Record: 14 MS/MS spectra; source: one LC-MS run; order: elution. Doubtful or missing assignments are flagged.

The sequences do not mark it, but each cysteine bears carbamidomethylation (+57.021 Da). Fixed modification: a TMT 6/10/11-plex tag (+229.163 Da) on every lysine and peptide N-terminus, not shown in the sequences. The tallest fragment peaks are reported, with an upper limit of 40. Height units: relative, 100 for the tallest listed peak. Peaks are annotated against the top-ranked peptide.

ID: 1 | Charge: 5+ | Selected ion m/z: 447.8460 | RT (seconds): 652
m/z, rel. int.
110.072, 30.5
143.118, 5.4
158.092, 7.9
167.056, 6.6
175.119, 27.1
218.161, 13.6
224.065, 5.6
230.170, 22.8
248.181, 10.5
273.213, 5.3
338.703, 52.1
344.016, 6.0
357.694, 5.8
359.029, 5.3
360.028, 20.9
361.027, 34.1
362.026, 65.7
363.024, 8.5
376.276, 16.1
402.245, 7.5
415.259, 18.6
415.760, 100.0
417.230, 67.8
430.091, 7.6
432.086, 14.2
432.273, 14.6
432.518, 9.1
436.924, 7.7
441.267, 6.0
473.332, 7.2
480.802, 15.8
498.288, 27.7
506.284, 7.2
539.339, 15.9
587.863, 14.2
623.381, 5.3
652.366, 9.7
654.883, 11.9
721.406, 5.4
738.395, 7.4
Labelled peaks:
imm. H: 110.07
y1-NH3: 158.09
y1: 175.12
intact tag: 230.17
y5(2+): 432.27
y10(3+): 436.92
b3: 441.27
y6(2+): 480.80
b4: 498.29
y4: 506.28
b6: 652.37
y10(2+): 654.88
Ranking:
- PGGGPGM[Oxidation]GAPGGHPKPPHR (tentative)
- PGGGP[Oxidation]GMGAPGGHPKPPHR (speculative)
- PGGGPGMGAP[Oxidation]GGHPKPPHR (speculative)
Precursor neutral mass: 2234.194 Da

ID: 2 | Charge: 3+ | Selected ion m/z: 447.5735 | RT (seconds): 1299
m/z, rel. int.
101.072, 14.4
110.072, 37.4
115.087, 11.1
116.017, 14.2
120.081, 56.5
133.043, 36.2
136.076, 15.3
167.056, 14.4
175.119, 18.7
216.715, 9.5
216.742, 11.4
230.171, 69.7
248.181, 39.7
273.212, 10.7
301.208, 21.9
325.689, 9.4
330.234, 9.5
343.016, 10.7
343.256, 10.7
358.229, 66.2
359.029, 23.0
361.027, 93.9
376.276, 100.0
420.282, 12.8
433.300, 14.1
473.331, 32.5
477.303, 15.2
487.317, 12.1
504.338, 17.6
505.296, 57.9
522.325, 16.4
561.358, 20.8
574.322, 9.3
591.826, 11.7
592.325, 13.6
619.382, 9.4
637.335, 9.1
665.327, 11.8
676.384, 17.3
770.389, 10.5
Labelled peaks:
imm. Q: 101.07
imm. F: 120.08
imm. C(cam): 133.04
intact tag: 230.17
a2: 330.23
b2: 358.23
y1: 376.28
a3: 477.30
y2: 504.34
b3: 505.30
y3: 561.36
a4: 637.34
b4: 665.33
y4: 676.38
Ranking:
- GAFCN[Deamidated]GQK (firm)
Bonds covered: 6 of 7
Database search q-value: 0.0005
Precursor neutral mass: 1339.699 Da

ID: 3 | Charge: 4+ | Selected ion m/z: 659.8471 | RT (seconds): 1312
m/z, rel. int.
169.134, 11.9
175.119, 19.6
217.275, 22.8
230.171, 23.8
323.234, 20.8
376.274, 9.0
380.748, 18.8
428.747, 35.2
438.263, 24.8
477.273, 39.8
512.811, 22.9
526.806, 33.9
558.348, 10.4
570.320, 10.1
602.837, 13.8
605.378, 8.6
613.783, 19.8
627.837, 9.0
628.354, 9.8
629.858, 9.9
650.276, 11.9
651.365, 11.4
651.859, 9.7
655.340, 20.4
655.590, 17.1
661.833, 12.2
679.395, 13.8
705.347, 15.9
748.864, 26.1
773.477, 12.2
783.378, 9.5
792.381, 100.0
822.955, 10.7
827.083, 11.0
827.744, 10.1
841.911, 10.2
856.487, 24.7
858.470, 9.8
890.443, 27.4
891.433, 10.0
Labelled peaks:
y1: 175.12
intact tag: 230.17
y3(2+): 323.23
y4(2+): 380.75
b6(2+): 428.75
y5(2+): 438.26
b7(2+): 477.27
b8(2+): 526.81
b9(2+): 570.32
parent-NH3(4+): 655.34
parent-NH3(4+) 13C: 655.59
y10(2+): 661.83
y11(2+): 705.35
y12(2+): 748.86
y13(2+): 792.38
y14(2+): 841.91
b6: 856.49
y15(2+): 890.44
Ranking:
- RSPATNPVSSSGGMSDDDKIR as its M+1 isotope (firm)
Bonds covered: 10 of 20
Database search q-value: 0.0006
Precursor neutral mass: 2635.359 Da (M+1 peak)

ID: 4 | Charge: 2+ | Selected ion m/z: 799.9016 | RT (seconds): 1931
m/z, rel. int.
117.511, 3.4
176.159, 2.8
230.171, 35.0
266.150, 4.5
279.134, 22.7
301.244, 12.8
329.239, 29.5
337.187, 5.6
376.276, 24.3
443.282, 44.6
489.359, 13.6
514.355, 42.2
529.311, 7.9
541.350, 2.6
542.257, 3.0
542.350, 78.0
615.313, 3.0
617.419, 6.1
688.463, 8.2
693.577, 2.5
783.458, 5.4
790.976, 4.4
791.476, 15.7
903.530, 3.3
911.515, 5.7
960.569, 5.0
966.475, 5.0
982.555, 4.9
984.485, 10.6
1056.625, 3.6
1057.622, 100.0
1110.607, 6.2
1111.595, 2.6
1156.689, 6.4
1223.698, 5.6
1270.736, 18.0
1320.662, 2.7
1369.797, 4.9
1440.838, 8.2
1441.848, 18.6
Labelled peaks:
intact tag: 230.17
y2: 279.13
y6: 615.31
b8-H2O: 966.48
b8: 984.49
b12: 1320.66
Ranking:
- TTAGSYSSPPAAPY (tentative)
Precursor neutral mass: 1597.789 Da

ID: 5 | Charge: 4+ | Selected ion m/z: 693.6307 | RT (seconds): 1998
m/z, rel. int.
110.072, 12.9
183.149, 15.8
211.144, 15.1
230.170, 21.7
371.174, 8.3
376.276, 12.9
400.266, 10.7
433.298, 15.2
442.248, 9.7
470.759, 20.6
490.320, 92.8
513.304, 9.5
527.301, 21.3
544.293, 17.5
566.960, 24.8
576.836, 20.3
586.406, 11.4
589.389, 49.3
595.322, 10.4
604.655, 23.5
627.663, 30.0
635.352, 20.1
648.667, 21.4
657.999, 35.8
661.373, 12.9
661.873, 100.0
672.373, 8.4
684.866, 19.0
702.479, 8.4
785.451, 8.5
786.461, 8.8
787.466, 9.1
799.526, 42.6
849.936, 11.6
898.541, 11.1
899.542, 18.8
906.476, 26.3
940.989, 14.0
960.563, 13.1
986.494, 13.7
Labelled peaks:
imm. H: 110.07
internal PL-CO: 183.15
internal PL: 211.14
intact tag: 230.17
internal LCP: 371.17
y1: 376.28
y6(2+): 400.27
y2: 433.30
y3: 490.32
b4: 544.29
b13(3+): 566.96
y4: 589.39
b14(3+): 604.66
b9(2+): 635.35
b15(3+): 658.00
y5: 702.48
y6: 799.53
b13(2+): 849.94
b14(2+): 906.48
b15(2+): 986.49
Ranking:
- AAGDSHSGKPTCALCPLVGGK as its M+1 isotope (firm)
Bonds covered: 10 of 20
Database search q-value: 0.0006
Precursor neutral mass: 2770.494 Da (M+1 peak)

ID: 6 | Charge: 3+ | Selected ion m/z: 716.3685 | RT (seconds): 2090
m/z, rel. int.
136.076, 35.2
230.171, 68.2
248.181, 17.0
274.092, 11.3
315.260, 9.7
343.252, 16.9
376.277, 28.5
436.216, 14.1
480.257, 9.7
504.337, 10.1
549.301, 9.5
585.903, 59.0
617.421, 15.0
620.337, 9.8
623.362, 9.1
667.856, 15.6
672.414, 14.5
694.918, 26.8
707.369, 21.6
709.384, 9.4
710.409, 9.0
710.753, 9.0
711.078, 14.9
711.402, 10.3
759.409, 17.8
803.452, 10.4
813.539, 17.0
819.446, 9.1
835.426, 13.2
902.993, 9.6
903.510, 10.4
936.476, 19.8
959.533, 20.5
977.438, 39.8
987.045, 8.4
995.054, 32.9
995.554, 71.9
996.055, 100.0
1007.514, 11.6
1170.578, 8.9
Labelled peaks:
imm. Y: 136.08
intact tag: 230.17
a1: 315.26
b1: 343.25
y4: 436.22
y5: 549.30
y6: 620.34
b4: 672.41
y7: 707.37
b5: 819.45
y8: 835.43
y9: 936.48
y10: 1007.51
y11: 1170.58
Ranking:
- LVTEM[Oxidation]GTYATQSALSSSR (firm)
Bonds covered: 11 of 17
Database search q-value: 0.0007
Precursor neutral mass: 2146.084 Da

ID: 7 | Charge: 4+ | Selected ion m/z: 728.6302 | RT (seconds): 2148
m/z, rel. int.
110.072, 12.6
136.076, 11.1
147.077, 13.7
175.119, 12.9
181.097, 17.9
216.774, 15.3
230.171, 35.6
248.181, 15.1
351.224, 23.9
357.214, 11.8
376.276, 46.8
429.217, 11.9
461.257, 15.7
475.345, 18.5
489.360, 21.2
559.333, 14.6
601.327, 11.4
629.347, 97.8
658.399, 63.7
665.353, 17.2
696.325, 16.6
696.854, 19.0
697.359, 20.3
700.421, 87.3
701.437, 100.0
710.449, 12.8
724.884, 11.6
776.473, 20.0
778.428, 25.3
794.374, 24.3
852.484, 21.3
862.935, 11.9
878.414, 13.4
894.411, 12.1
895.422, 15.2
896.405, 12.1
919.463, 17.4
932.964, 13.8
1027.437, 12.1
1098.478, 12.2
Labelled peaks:
imm. H: 110.07
intact tag: 230.17
y4(2+): 351.22
y1: 376.28
y2: 489.36
y10(2+): 629.35
b4: 665.35
y4: 701.44
b5: 778.43
b15(2+): 862.94
b17-H2O(2+): 932.96
Ranking:
- FSNSIPQPHSGNSAAGTPTEPDLK as its M+1 isotope (fair)
- FSNSIPQPHSGN[Deamidated]SAAGTPTEPDLK (speculative)
Precursor neutral mass: 2910.492 Da (M+1 peak)

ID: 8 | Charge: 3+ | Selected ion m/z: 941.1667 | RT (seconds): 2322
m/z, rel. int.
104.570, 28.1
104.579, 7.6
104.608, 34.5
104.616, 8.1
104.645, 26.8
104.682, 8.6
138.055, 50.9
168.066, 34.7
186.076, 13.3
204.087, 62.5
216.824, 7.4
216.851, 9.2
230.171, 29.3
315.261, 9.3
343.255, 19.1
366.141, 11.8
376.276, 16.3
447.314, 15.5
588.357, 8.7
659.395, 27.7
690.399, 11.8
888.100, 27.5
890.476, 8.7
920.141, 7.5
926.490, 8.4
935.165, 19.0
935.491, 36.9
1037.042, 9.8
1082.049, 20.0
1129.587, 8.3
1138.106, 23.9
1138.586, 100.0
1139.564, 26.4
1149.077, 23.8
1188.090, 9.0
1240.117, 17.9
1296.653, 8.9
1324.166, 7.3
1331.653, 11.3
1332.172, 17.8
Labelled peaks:
intact tag: 230.17
a1: 315.26
b1: 343.26
y1: 376.28
y2: 447.31
b4: 588.36
b5: 659.40
y4: 690.40
parent-H2O(3+): 935.17
parent-NH3(3+): 935.49
y18(2+): 1082.05
y22(2+): 1240.12
Ranking:
- LGSTAPQVLNTSSPAQQAENEAK plus a sodium ion in place of a proton (+21.982 Da), site not determined (tentative)
Precursor neutral mass: 2820.478 Da

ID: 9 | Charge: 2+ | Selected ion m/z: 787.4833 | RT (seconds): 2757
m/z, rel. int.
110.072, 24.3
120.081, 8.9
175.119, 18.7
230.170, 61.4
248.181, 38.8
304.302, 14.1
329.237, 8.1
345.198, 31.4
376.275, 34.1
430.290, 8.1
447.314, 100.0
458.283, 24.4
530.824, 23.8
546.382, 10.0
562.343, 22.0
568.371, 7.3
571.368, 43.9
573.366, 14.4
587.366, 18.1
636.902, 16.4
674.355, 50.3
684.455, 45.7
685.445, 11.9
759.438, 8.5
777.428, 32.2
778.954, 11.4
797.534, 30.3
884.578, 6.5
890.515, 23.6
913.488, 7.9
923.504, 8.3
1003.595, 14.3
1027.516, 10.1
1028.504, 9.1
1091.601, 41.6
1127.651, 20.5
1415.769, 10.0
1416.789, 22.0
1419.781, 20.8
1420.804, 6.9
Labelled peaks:
intact tag: 230.17
b1: 345.20
y1: 376.28
a2: 430.29
y2: 447.31
b2: 458.28
y3: 562.34
b3: 571.37
b4: 684.46
y5: 777.43
b5: 797.53
b6: 884.58
y6: 890.52
y7: 1003.60
b8: 1127.65
Ranking:
- DILLISQN[Deamidated]AK (firm)
Bonds covered: 9 of 9
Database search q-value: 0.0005
Precursor neutral mass: 1572.952 Da

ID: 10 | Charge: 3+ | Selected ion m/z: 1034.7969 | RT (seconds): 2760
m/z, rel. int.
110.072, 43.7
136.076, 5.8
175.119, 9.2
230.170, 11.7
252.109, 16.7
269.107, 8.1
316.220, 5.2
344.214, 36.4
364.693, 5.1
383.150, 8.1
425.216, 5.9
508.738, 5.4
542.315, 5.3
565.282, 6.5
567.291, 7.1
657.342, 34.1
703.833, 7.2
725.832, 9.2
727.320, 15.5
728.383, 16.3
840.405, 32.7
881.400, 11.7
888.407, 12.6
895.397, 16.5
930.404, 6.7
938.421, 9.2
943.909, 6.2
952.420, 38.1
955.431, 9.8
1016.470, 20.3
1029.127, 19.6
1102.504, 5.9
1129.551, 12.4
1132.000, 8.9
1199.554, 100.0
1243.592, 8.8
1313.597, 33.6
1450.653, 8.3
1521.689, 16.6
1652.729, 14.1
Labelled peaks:
imm. H: 110.07
imm. Y: 136.08
y1: 175.12
intact tag: 230.17
internal HN: 252.11
internal MH: 269.11
a1: 316.22
b1: 344.21
internal MHN: 383.15
y3: 425.22
b3: 542.32
y5: 567.29
b4: 657.34
y12(2+): 725.83
y6: 727.32
b5: 728.38
y7: 840.41
b6: 888.41
b13(2+): 895.40
y15(2+): 930.40
b14-NH3(2+): 943.91
b14(2+): 952.42
y8: 955.43
b7: 1016.47
parent-NH3(3+): 1029.13
y9: 1102.50
b8: 1129.55
b17(2+): 1132.00
y10: 1199.55
b9: 1243.59
y11: 1313.60
y12: 1450.65
b11: 1521.69
b12: 1652.73
Ranking:
- NPTDACQLNYDMHNPFDICAASYR (firm)
Bonds covered: 19 of 23
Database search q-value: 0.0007
Precursor neutral mass: 3101.369 Da

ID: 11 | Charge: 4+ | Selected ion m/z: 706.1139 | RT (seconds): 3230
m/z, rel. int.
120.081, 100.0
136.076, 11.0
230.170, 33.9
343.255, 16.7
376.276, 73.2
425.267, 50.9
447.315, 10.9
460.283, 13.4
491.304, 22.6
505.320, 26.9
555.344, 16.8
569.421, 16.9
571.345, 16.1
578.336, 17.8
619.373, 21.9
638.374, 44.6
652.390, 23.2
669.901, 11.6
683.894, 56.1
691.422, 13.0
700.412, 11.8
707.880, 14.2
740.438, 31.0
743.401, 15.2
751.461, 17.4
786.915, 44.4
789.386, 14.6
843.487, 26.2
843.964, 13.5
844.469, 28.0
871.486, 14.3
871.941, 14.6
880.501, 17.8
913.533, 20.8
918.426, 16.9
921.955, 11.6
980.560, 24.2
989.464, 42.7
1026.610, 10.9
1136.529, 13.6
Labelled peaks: none made
Ranking: not identified
Precursor neutral mass: 2820.426 Da

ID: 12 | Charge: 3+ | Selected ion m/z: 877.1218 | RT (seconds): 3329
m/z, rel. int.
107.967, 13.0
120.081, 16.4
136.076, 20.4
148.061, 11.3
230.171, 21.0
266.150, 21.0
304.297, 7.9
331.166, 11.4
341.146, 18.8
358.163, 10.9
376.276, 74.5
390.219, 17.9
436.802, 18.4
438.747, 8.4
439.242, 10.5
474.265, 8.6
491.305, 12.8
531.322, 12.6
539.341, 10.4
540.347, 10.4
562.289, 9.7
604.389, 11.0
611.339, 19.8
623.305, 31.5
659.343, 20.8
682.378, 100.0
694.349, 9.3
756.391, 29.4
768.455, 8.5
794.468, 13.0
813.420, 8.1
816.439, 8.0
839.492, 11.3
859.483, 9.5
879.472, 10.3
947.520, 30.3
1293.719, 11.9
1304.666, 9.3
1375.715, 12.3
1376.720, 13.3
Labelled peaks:
imm. F: 120.08
imm. Y: 136.08
y1: 148.06
intact tag: 230.17
internal APP: 266.15
internal LED: 358.16
y5: 562.29
b3: 611.34
internal PPALED: 623.31
y6: 659.34
b4: 682.38
y7: 756.39
y8: 813.42
b7: 947.52
b10: 1304.67
b11: 1375.72
b11 13C: 1376.72
Ranking:
- FAYAPPALEDAPSVASGPPPFGLE (good)
Bonds covered: 10 of 23
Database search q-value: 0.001
Precursor neutral mass: 2628.344 Da
Specificity: one end was not made by the enzyme

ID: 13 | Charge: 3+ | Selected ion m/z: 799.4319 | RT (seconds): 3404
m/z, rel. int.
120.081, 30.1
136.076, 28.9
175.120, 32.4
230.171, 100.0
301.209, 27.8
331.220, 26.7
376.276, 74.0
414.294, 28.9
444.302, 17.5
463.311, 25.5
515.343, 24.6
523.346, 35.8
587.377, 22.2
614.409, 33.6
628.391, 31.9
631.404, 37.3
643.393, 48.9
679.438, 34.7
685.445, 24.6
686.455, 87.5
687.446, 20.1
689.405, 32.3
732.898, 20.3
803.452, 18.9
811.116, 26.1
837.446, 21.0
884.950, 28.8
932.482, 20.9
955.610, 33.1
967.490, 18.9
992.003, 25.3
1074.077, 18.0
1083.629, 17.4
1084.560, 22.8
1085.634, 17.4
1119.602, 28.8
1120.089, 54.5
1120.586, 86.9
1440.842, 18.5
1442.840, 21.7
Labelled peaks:
intact tag: 230.17
b1: 301.21
y1: 376.28
b2: 414.29
y2: 463.31
b4: 628.39
y4: 689.41
y5: 803.45
y13(2+): 884.95
y6: 932.48
y15(2+): 992.00
Ranking:
- AIVDCIISIVEENPESK plus a sodium ion in place of a proton (+21.982 Da), site not determined (good)
Precursor neutral mass: 2395.274 Da

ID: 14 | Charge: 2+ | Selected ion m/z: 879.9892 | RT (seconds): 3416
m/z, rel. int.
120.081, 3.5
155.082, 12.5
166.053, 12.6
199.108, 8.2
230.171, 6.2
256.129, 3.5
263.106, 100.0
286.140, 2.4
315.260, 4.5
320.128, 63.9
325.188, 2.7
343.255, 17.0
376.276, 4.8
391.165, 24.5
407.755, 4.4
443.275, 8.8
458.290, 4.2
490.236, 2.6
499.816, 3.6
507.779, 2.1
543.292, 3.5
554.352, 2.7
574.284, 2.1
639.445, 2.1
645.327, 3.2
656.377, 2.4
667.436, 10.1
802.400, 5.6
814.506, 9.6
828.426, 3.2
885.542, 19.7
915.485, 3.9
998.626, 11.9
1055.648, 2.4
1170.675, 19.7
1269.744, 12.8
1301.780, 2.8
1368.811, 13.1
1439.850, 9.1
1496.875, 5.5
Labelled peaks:
imm. F: 120.08
internal GP: 155.08
y1: 166.05
y2-CH4SO: 199.11
intact tag: 230.17
y3-CH4SO: 256.13
y2: 263.11
internal IGD: 286.14
a1: 315.26
y3: 320.13
internal PNI: 325.19
b1: 343.26
y4: 391.17
y5: 490.24
internal PNIFA: 543.29
b3: 554.35
a4: 639.45
internal PNIFAI: 656.38
b4: 667.44
b5: 814.51
b6: 885.54
b7: 998.63
b8: 1055.65
b9: 1170.68
b10: 1269.74
b11: 1368.81
b12: 1439.85
b13: 1496.88
Ranking:
- IPNIFAIGDVVAGPM[Oxidation] (firm)
Bonds covered: 13 of 14
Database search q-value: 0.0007
Precursor neutral mass: 1757.964 Da
Specificity: one end was not made by the enzyme

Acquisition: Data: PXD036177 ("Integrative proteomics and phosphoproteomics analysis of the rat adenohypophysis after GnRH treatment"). The biological source of the sample is Rattus norvegicus. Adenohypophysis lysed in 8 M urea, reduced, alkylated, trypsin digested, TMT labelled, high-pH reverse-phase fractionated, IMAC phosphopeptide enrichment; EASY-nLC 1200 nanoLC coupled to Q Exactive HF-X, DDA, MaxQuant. Conditions of this sample: material: adenohypophysis; multiplexed conditions: negative control and GnRH (gonadorelin) treated. Peptides were produced with trypsin as the protease. Fragmentation | HCD.